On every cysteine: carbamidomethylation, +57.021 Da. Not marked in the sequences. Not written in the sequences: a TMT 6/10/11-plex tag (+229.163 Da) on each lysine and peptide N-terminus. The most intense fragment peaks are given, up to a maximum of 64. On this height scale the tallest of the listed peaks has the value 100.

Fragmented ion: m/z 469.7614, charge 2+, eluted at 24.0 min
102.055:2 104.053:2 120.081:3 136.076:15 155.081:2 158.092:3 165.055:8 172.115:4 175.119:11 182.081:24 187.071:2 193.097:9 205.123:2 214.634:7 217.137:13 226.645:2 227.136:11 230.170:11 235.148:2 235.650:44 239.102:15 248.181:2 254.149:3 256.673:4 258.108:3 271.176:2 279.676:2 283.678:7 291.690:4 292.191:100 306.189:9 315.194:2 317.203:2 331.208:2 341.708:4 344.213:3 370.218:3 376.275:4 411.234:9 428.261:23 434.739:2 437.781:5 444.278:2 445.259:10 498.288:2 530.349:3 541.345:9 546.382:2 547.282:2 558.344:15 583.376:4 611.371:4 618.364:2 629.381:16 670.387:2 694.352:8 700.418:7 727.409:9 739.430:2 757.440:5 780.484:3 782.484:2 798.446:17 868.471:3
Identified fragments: 182.081 is y1, 239.102 is y2, 317.203 is b1, 445.259 is b2, 558.344 is b3, 629.381 is b4, 700.418 is b5, 757.440 is b6, 611.371 is b4-H2O, 739.430 is b6-H2O, 530.349 is a3, 136.076 is imm(Y), 230.170 is intact tag
Sequence: SQLAAGY 99%
Modified residues: only the fixed ones | Chemical formula: C39[13C]4H68N9[15N]O13 | Calculated monoisotopic mass: 937.5072 Da | Explained intensity: 25% | Bond coverage: 6 of 6 | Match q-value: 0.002 | From protein: Carbamoyl phosphate synthase large chain (carB, A0ABX6NID7) | Residues: 949-955 | Precursor neutral mass: 937.508 Da | Peptide ends: one end was not made by the enzyme | Order not fixed by the main ion series: none

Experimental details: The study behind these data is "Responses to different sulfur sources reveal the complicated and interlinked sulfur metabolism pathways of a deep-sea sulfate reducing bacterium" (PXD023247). Source species: Oceanidesulfovibrio marinus. Conditions of this sample: run type: fraction series; strain: CS1; material: cells. Digestion was done with trypsin. For these measurements the instrument was Q Exactive Plus and fragmentation was done by HCD.